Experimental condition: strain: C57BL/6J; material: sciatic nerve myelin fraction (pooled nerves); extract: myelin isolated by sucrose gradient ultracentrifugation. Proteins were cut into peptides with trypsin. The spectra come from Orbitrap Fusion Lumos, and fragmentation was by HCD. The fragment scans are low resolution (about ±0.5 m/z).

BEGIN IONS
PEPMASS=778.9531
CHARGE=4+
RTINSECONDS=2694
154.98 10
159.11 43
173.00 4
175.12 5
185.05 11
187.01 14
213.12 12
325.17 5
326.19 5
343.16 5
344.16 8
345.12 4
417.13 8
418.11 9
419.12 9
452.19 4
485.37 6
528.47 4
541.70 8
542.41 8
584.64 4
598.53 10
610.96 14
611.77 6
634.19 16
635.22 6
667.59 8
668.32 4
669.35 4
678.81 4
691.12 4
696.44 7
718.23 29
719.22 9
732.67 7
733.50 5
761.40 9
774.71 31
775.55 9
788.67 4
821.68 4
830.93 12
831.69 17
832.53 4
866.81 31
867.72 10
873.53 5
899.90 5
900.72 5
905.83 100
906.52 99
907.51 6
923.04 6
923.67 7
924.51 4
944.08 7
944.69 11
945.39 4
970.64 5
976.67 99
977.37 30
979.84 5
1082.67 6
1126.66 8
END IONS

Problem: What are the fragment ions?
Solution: 175.12 [y1]; 610.96 [y11++]; 667.59 [y12++]; 866.81 [y16++]; 923.04 [y17++]; 979.84 [y18++]; 905.83 [y25+++]; 976.67 [y27+++]; 187.01 [b2]; 159.11 [a2]; 718.23 [y13++ or b14-H2O++]; 830.93 [y15++ or b16-H2O++]

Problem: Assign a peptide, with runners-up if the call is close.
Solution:
  SVPDPSTRALMLLALLTLFALLSRLTGSR (very high, 99%)

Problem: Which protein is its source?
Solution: Voltage-gated monoatomic cation channel TMEM109 (Tmem109, Q3UBX0), residues 178 to 206.

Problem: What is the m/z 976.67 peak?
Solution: At m/z 976.67 the ion is y27+++, which denotes the last 27 residues (PDPSTRALMLLALLTLFALLSRLTGSR), charge 3+.

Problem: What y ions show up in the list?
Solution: y1, y11, y12, y16, y17, y18, y25 and y27.